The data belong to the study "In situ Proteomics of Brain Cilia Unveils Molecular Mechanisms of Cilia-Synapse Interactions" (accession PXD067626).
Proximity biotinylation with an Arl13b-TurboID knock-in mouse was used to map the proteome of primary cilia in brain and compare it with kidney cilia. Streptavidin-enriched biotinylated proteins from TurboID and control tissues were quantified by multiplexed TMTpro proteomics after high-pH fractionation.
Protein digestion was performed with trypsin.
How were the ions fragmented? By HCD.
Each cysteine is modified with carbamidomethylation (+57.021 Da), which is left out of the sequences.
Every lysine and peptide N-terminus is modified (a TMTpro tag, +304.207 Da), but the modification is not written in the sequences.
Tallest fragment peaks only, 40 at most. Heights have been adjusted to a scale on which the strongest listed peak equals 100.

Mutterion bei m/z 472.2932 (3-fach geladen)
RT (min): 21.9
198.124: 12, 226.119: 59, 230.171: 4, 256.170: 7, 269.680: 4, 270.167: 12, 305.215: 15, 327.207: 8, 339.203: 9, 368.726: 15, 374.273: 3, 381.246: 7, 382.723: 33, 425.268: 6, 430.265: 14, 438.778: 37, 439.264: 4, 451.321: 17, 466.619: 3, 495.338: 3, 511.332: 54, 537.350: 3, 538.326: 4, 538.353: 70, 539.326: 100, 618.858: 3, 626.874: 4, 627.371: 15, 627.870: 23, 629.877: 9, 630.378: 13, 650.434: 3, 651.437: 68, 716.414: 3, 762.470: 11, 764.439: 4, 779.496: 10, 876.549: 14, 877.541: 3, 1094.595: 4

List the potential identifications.
PHPQISK
Certainty: almost certain

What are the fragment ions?
198.124: internal-PQ-28
226.119: internal-PQ
269.680: y2^2
270.167: b2^2
305.215: whole tag
339.203: internal-PQI
374.273: a1
381.246: y4-18^2
382.723: b4^2
438.778: y5^2
439.264: b5^2
451.321: y1
466.619: prec-17^3
511.332: a2
538.353: y2
539.326: b2
651.437: y3
762.470: y4-17
764.439: b4
779.496: y4
876.549: y5

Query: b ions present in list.
b2, b4 and b5.